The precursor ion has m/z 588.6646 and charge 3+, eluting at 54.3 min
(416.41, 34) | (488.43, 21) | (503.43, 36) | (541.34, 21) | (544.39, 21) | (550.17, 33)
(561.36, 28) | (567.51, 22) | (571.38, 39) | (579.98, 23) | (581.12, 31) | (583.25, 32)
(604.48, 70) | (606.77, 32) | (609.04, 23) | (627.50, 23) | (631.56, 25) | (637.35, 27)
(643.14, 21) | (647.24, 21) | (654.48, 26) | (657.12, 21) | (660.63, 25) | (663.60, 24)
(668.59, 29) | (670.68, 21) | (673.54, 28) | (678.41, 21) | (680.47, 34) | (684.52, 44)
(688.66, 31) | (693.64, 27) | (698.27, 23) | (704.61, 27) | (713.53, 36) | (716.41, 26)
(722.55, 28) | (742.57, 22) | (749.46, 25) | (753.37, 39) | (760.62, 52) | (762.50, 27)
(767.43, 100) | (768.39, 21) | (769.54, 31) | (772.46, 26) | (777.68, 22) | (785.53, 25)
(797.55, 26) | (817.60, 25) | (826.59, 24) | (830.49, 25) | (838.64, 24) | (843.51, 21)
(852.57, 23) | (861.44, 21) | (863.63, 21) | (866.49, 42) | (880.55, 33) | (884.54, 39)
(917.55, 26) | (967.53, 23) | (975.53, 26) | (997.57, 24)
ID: VLKVDELSLYTSPATK [0.90]
Mods: none
Formula: C80H134N18O26
Calculated mass: 1762.9717 Da
Error: +0.2 ppm
Explained intensity: 27%
Bonds covered: 7 of 15
Protein match: MICOS complex subunit (APOO, A0A6J0TCS8)
Precursor neutral mass: 1762.972 Da
Stretches of unproven order: V1-E6, P13-K16
Marked peaks:
- 416.41: y4
- 503.43: y5
- 604.48: y6
- 767.43: y7
- 880.55: y8
- 967.53: y9
- 684.52: b6
- 797.55: b7
- 884.54: b8
- 581.12: b10++
- 631.56: b11++
- 749.46: y7-H2O
- 768.39: y7 iso1

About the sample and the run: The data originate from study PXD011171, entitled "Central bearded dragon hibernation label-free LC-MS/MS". organism=Pogona vitticeps. The study profiles transcriptome and proteome changes across the hibernation season in a reptile, the central bearded dragon. Brain, heart and skeletal muscle were taken from three male animals per time point; proteomics compared late hibernation with 2 months post-arousal using label-free quantification. Enzyme: trypsin. The spectra were recorded on Orbitrap Fusion Lumos. Fragment tolerance: 0.5 m/z.